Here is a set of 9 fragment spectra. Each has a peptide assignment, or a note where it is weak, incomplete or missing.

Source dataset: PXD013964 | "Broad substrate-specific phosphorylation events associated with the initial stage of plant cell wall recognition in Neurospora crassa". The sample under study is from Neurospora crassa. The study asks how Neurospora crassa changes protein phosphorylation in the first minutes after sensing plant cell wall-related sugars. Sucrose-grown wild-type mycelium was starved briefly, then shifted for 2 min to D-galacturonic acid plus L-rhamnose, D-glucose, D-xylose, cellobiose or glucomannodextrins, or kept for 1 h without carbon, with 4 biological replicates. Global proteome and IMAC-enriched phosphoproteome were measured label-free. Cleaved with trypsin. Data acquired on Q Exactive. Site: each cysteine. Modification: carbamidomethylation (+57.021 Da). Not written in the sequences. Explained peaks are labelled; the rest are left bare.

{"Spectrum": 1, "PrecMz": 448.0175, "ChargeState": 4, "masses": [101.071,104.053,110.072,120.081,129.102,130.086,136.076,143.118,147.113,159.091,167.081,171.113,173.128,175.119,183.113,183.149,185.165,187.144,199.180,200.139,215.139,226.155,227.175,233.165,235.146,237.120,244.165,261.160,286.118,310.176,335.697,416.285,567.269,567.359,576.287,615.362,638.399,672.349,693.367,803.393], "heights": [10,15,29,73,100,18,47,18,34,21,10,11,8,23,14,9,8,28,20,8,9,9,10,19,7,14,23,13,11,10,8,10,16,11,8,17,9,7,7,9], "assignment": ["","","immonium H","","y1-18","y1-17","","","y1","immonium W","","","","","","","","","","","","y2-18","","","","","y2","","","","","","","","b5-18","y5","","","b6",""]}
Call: VNDKHVILGVVGWKPK (0.90)

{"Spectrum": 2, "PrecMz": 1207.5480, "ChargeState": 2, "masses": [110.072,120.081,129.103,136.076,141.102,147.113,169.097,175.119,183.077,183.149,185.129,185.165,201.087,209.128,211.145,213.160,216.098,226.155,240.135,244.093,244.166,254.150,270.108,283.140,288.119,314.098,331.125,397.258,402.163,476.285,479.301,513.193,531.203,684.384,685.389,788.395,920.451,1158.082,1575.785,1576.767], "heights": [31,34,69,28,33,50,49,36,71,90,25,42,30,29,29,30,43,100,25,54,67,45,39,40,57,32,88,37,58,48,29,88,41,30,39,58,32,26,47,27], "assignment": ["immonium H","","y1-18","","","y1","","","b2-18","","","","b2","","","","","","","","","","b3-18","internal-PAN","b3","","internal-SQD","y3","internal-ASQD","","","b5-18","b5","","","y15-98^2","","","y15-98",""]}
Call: [Acetyl]-SASQDPIPANGGS[Phospho]IEENLDHLK (0.90)

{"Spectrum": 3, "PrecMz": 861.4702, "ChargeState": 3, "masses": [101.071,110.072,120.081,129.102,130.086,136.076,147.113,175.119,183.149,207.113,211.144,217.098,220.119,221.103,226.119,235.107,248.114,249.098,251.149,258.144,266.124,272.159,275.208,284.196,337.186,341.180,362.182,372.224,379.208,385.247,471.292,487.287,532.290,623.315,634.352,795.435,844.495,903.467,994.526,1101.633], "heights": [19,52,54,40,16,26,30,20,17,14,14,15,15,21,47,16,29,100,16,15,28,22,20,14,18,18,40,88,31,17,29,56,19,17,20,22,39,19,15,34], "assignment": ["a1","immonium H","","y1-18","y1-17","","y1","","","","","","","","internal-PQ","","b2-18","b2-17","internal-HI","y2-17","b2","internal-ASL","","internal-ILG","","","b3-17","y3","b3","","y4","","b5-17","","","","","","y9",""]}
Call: QHILGLVSQQEEIIHASLDVPQK (0.90)

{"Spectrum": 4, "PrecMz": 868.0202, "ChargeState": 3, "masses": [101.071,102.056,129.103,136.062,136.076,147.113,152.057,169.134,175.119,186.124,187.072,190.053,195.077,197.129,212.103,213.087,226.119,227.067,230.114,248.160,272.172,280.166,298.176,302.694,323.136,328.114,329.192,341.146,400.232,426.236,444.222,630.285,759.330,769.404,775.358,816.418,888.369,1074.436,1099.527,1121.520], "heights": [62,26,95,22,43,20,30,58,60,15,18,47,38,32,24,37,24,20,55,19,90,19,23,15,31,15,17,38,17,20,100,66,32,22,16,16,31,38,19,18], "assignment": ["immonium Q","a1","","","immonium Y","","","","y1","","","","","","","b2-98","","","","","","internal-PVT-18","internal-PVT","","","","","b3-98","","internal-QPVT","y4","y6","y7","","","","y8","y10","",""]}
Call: ET[Phospho]QPVTQYADVSEGEEEGEGPDR (0.25); ETQPVTQY[Phospho]ADVSEGEEEGEGPDR (0.25); ETQPVTQYADVS[Phospho]EGEEEGEGPDR (0.25); ETQPVT[Phospho]QYADVSEGEEEGEGPDR (0.10)

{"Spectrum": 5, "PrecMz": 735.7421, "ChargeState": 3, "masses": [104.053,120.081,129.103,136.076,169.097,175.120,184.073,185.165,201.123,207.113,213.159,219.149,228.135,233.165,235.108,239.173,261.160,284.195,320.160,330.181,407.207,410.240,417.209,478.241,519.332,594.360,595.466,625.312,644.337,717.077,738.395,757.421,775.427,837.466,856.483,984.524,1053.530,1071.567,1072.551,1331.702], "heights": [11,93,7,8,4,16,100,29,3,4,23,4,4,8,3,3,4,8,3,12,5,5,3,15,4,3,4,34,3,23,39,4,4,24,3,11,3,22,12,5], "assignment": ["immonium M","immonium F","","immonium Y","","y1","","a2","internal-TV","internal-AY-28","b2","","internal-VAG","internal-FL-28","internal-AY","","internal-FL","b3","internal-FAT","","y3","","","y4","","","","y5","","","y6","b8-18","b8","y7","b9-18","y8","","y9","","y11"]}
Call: VLAYTVAGVFLSFVIFATMR (0.99)

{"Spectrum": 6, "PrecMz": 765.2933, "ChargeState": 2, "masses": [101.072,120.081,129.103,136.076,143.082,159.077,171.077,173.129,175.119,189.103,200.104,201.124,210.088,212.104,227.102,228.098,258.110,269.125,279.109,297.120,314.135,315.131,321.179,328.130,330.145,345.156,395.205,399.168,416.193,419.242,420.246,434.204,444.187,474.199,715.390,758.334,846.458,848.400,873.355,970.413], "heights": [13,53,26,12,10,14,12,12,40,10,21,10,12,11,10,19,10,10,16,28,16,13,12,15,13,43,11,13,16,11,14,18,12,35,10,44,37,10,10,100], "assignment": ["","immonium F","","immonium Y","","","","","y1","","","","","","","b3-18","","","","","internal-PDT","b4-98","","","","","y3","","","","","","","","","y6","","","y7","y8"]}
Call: GSTS[Phospho]FPDTMMGYR (0.50); GST[Phospho]SFPDTMMGYR (0.40); GS[Phospho]TSFPDTMMGYR (0.10)

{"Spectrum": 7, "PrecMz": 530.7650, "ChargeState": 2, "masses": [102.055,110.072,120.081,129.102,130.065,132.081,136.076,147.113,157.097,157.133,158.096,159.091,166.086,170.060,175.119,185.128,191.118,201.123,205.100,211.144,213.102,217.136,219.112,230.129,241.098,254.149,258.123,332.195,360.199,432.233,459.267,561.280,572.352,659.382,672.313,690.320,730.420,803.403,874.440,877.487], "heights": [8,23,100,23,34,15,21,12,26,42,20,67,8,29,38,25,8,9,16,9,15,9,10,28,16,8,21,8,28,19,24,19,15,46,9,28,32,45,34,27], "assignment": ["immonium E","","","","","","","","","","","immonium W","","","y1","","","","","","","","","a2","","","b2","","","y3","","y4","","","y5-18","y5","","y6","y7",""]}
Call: WALEEWAR (0.99)

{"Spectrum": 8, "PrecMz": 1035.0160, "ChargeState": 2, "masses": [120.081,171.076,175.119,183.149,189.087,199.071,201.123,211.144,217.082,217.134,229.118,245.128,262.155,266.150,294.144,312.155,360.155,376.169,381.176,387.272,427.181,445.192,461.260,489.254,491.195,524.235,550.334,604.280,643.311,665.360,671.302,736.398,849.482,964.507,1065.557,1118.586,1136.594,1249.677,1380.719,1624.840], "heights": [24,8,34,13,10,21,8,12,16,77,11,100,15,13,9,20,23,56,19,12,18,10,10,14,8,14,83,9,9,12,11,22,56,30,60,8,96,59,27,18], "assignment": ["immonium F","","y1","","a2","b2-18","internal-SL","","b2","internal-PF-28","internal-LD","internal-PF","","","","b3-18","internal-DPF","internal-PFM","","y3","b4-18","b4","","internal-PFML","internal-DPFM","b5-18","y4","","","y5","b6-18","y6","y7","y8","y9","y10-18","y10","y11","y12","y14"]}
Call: ESLDPFMLATDLADYLVR (0.99)

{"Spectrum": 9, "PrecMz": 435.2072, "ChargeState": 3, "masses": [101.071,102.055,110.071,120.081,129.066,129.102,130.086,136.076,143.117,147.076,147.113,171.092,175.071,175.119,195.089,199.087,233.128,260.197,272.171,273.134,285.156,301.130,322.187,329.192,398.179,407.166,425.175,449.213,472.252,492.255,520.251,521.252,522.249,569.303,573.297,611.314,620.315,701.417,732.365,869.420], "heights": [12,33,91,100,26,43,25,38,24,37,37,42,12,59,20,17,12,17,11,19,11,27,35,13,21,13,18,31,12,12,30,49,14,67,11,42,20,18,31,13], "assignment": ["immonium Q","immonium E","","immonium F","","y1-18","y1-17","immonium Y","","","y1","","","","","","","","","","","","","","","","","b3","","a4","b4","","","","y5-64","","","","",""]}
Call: RYEAFSQQM[Oxidation]K (0.90)